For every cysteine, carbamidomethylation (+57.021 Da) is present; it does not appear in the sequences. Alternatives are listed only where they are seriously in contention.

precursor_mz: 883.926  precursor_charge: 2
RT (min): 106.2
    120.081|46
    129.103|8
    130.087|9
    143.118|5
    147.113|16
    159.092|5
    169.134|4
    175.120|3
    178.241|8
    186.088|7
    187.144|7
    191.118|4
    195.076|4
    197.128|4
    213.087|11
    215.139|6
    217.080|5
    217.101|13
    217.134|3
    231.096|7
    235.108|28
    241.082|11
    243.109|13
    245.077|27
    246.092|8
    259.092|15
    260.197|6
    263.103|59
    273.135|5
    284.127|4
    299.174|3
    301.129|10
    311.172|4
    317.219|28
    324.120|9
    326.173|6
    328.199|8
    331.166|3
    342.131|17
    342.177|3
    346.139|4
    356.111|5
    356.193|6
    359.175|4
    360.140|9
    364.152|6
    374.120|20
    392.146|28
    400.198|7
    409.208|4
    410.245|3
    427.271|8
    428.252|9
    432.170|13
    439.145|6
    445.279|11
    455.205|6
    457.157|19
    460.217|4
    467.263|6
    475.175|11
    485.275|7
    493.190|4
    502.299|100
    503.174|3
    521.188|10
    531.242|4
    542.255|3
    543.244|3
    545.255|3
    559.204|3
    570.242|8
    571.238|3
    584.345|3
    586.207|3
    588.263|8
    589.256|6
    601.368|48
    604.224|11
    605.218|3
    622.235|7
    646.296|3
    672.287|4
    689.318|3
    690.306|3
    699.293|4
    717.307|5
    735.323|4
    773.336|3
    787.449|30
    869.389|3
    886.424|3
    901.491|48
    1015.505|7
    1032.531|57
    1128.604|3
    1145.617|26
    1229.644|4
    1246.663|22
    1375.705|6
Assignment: FDEETLMNWVGQGIK
Posterior probability: 99%
Molecular formula: C79H119N19O25S
Calculated mass: 1765.8345 Da
Intensity explained: 80%
Backbone bonds with an ion: 13 of 14
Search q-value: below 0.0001
Residues the ladder does not order: F1-D2
Labelled peaks: 120.08 imm F; 129.10 y1-H2O; 130.09 y1-NH3; 147.11 y1; 159.09 imm W; 186.09 internal GQ; 187.14 internal TL-CO; 197.13 internal TL-H2O; 213.09 internal ET-H2O; 215.14 internal TL; 231.10 internal ET; 235.11 a2; 241.08 internal EE-H2O; 243.11 internal GQG; 245.08 internal DE; 246.09 internal MN; 259.09 internal EE; 260.20 y2; 263.10 b2; 273.14 internal NW-CO; 299.17 internal QGI; 301.13 internal NW; 317.22 y3; 342.13 internal EET-H2O; 342.18 internal VGQG; 356.11 internal DEE-H2O; 356.19 internal GQGI; 359.18 internal LMN; 360.14 internal EET; 364.15 a3; 374.12 internal DEE; 392.15 b3; 400.20 internal NWV; 428.25 y4-NH3; 432.17 internal MNW; 445.28 y4; 485.28 y5-NH3; 493.19 a4; 502.30 y5; 503.17 b4-H2O; 521.19 b4; 531.24 internal MNWV; 545.26 internal LMNW; 584.35 y6-NH3; 601.37 y6; 604.22 b5-H2O; 622.24 b5; 717.31 b6-H2O; 735.32 b6; 787.45 y7; 901.49 y8; 1015.51 y9-NH3; 1032.53 y9; 1145.62 y10; 1229.64 y11-NH3; 1246.66 y11; 1375.71 y12

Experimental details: This one is from Moorella thermoacetica ATCC 39073. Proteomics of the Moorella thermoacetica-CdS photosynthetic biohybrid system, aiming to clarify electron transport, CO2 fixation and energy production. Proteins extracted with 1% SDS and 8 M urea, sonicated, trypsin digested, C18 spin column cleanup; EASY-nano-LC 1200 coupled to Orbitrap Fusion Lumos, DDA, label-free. Recorded for this sample: strain: ATCC 39073. The protease used was trypsin. Instrument = Orbitrap Fusion Lumos; fragmentation = HCD.